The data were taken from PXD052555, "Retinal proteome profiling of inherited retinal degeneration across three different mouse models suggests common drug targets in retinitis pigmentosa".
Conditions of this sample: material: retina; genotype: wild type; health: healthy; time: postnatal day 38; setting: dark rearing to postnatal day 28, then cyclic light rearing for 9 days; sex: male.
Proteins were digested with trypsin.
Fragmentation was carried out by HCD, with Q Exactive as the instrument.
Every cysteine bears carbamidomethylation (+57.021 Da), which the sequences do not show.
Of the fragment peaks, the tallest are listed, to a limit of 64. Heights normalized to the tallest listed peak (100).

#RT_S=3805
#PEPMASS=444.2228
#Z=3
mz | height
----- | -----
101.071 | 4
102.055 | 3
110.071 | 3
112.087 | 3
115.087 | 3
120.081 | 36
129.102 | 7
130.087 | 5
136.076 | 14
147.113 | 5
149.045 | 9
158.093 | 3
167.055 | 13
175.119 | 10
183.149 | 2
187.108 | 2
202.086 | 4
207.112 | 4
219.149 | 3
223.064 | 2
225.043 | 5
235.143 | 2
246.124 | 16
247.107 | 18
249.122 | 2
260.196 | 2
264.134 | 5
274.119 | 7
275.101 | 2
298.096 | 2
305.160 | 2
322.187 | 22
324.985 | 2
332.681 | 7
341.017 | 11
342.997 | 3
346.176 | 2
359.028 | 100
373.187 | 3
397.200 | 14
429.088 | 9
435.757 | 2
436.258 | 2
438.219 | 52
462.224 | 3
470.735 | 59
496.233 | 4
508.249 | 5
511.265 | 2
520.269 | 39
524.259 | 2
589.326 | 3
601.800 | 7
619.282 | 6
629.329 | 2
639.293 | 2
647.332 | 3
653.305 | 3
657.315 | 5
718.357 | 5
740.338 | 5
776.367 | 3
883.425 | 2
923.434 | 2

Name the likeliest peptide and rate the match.
QYVFERGEFR (prob. 99%)

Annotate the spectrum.
a_1 at 101.071, Imm-E at 102.055, Imm-R-17 at 112.087, Imm-F at 120.081, Imm-Y at 136.076, y_1-17 at 158.093, y_1 at 175.119, a_2 at 264.134, b_2-18 at 274.119, b_2-17 at 275.101, y_2-17 at 305.160, y_2 at 322.187, y_5^2 at 332.681, b_3-18 at 373.187, y_6^2 at 397.200, precursor-18^3 at 438.219, y_7-17^2 at 462.224, y_7^2 at 470.735, b_8-18^2 at 496.233, y_4 at 508.249, y_8-18^2 at 511.265, y_8^2 at 520.269, y_9^2 at 601.800, y_6-17 at 776.367, y_7-17 at 923.434

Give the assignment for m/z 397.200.
The peak at m/z 397.200 comes from y_6^2, that is, the last 6 residues (ERGEFR), charge 2+.